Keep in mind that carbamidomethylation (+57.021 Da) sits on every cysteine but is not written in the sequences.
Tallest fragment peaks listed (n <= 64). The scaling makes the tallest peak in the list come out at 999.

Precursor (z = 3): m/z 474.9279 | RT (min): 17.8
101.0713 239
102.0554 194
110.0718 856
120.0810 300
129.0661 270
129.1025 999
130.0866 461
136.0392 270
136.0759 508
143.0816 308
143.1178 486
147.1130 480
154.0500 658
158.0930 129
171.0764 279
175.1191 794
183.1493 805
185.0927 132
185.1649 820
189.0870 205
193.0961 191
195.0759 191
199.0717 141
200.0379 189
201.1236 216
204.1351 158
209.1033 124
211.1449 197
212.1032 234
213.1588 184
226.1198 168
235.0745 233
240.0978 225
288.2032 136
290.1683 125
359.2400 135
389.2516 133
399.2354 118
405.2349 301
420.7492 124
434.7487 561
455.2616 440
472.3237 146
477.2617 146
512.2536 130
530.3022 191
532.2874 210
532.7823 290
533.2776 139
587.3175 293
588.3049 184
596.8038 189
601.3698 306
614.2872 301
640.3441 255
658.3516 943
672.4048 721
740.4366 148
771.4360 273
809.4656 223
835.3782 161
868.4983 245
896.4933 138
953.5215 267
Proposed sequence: IVEQGSHAELLAR (secure, 99%)
Modifications: none | Elemental formula: C61H103N19O20 | Calculated mass: 1421.7627 Da | Error: -0.6 ppm | Intensity explained: 31% | Bonds covered: 9 of 12 | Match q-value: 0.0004 | Neutral mass: 1421.762 Da
Ions assigned:
101.0713: immonium Q
102.0554: immonium E
110.0718: immonium H
158.0930: y1-NH3
175.1191: y1
185.1649: a2
213.1588: b2
359.2400: y3
405.2349: y7++
472.3237: y4
477.2617: y9++
532.2874: y10-H2O++
596.8038: y11-H2O++
601.3698: y5
672.4048: y6
809.4656: y7
896.4933: y8
953.5215: y9

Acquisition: The sample was taken from Methylomonas sp. Conditions of this sample: strain: DH-1; material: cells; medium: nitrate mineral salts medium with 20% methane. The protease used was trypsin. Peptides were fragmented with HCD and the spectra were recorded on Q Exactive Plus.